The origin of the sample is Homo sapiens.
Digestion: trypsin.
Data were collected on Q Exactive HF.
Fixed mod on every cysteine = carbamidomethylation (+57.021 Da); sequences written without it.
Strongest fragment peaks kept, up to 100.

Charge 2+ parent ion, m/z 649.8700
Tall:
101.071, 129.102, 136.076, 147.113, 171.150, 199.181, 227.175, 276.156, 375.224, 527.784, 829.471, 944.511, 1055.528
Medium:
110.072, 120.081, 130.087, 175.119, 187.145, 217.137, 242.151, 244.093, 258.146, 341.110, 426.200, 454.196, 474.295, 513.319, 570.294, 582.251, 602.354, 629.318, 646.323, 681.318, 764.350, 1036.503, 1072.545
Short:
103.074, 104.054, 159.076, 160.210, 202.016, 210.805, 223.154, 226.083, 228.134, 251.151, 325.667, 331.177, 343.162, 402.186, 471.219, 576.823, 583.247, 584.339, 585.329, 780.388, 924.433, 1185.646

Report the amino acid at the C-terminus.
That is lysine (K).

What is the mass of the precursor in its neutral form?
It is 1297.725 Da, since (m/z − 1.00728) × 2 gives that value.

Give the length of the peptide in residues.
The peptide is 12 residues long.

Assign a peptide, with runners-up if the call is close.
ILQDGGLQVVEK
ID confidence: 0.99

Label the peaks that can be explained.
* 199.181 = a2
* 527.784 = y10-H2O++
* 129.102 = y1-H2O
* 944.511 = y9
* 101.071 = immonium Q
* 375.224 = y3
* 1055.528 = y10-NH3
* 227.175 = b2
* 147.113 = y1
* 829.471 = y8
* 276.156 = y2
* 258.146 = y2-H2O
* 602.354 = y5
* 474.295 = y4
* 130.087 = y1-NH3
* 242.151 = int(LQ)
* 244.093 = int(QD)
* 228.134 = int(QV)
* 585.329 = y5-NH3
* 584.339 = y5-H2O
* 1185.646 = y11
* 343.162 = int(DGGL)

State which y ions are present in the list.
y1, y2, y3, y4, y5, y8, y9 and y11.